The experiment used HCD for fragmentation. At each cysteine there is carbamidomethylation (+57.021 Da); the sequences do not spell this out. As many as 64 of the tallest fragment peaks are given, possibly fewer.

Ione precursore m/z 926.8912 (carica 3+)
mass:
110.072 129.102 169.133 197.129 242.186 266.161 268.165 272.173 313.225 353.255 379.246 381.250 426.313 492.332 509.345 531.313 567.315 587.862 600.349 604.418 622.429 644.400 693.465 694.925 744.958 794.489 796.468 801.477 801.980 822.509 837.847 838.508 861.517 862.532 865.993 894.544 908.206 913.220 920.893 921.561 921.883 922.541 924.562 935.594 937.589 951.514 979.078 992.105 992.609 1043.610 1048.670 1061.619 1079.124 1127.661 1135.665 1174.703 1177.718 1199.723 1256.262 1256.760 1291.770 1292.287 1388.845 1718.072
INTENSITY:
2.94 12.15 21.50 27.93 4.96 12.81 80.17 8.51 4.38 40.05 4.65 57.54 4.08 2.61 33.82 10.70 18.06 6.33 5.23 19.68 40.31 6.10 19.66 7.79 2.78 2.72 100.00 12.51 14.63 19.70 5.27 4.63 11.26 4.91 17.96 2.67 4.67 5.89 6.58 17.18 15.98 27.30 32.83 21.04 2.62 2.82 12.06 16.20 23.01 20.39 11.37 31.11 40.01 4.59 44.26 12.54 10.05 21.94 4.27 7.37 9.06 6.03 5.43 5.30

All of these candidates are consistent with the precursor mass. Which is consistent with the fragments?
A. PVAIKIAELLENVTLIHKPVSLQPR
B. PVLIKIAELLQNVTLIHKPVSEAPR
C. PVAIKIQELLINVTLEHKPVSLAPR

A, which is PVAIKIAELLENVTLIHKPVSLQPR. b and y ions with a match: 32 for A, 4 for B and 13 for C.

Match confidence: confident
Fragment annotation: 272.173 = y2 | 600.349 = y5 | 796.468 = y7 | 924.562 = y8 | 1061.619 = y9 | 531.313 = y9^2 | 1174.703 = y10 | 587.862 = y10^2 | 644.400 = y11^2 | 1388.845 = y12 | 694.925 = y12^2 | 801.477 = y14^2 | 865.993 = y15^2 | 922.541 = y16^2 | 979.078 = y17^2 | 1043.610 = y18^2 | 1079.124 = y19^2 | 1135.665 = y20^2 | 1199.723 = y21^2 | 1256.262 = y22^2 | 861.517 = y23^3 | 894.544 = y24^3 | 197.129 = b2 | 268.165 = b3 | 381.250 = b4 | 509.345 = b5 | 622.429 = b6 | 693.465 = b7 | 822.509 = b8 | 935.594 = b9 | 1048.670 = b10 | 1177.718 = b11 | 1291.770 = b12 | 992.105 = b18^2 | 604.418 = b6-H2O | 169.133 = a2 | 353.255 = a4 | 920.893 = parent-H2O^3 | 242.186 = IK internal | 266.161 = HK internal | 313.225 = AIK internal | 379.246 = IHK internal | 492.332 = LIHK internal | 110.072 = immonium H | 801.980 = y14^2 isotope | 992.609 = b18^2 isotope | 1256.760 = y22^2 isotope